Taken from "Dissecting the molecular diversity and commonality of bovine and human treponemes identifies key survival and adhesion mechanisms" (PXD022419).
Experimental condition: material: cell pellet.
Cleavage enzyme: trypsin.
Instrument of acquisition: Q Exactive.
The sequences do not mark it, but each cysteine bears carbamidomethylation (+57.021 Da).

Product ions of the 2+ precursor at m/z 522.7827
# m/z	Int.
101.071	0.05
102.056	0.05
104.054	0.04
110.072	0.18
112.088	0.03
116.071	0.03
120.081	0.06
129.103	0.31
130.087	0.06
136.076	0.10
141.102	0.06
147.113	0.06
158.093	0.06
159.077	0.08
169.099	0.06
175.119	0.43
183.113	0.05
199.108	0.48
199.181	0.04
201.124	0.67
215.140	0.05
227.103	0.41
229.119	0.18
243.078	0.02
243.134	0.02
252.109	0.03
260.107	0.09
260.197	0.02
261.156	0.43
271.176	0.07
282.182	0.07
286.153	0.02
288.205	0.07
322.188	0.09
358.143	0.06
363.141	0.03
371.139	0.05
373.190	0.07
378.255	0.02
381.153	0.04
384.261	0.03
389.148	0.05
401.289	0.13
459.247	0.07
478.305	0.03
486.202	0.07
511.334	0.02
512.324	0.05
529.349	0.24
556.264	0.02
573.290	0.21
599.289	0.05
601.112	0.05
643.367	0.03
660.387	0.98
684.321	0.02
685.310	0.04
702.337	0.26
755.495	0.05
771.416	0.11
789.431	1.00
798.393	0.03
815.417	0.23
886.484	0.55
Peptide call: SAPEMQIIR - almost certain
Modified residues: none | Formula: C44H77N13O14S | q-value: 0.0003 | Neutral mass: 1043.551 Da | Order not shown by the fragments: S1-A2
Peak labels: 175.119 y1, 288.205 y2, 401.289 y3, 529.349 y4, 660.387 y5, 789.431 y6, 886.484 y7, 159.077 b2, 158.093 y1-NH3, 271.176 y2-NH3, 384.261 y3-NH3, 511.334 y4-H2O, 512.324 y4-NH3, 643.367 y5-NH3, 322.188 y5-NH3^2+, 771.416 y6-H2O, 141.102 int. AP-CO, 169.099 int. AP, 199.108 int. PE-CO, 227.103 int. PE, 260.107 int. MQ, 358.143 int. PEM, 371.139 int. EMQ-H2O, 373.190 int. MQI, 389.148 int. EMQ, 486.202 int. PEMQ, 599.289 int. PEMQI, 101.071 immonium Q, 102.056 immonium E, 104.054 immonium M, 112.088 immonium R-NH3
Apparently also in the isolation window: DLLENHFR, 2+, precursor 522.27. Ions: 229.119 b2, 459.247 y3, 573.290 y4, 702.337 y5, 815.417 y6